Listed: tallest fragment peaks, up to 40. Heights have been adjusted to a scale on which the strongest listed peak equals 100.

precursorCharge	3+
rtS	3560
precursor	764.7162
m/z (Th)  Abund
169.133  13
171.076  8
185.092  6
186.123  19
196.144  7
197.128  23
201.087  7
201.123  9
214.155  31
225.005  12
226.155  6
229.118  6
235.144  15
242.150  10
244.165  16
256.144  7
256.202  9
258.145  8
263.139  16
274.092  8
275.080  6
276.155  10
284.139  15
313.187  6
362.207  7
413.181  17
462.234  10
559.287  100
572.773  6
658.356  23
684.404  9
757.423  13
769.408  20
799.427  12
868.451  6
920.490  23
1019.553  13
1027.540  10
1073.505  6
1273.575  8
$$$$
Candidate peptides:
- (cam)-KLGQSLDC(cam)NAEVYVVPWEK - likely, 65%
- K(cam)LGQSLDC(cam)NAEVYVVPWEK - long shot, 20%
Same sequence; the site is what is uncertain.
Precursor neutral mass: 2291.127 Da
Identified fragments, taking the likeliest candidate:
int. VP-CO 169.133
b1 186.123
int. VP 197.128
int. AE 201.087
int. SL 201.123
int. LD 229.118
int. VY-CO 235.144
int. PW-CO 256.144
y2-H2O 258.145
int. VY 263.139
int. C(cam)N 275.080
y2 276.155
int. PW 284.139
int. VYV 362.207
int. PWE 413.181
y3 462.234
y4 559.287
b10 2+ 572.773
y5 658.356
b6 684.404
y6 757.423
b7 799.427
y7 920.490
y8 1019.553
b9 1073.505
b11 1273.575

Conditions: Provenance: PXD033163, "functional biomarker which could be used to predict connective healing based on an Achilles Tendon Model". The sample material stems from Homo sapiens. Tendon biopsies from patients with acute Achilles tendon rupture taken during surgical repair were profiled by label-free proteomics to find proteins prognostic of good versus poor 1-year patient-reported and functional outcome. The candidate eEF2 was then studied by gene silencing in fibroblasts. Experimental condition: material: Achilles tendon biopsy; clinical group: acute Achilles tendon rupture; method: C18 nanoLC, Q Exactive HF, data-dependent HCD. Digest: trypsin. For these spectra the fragmentation method was HCD.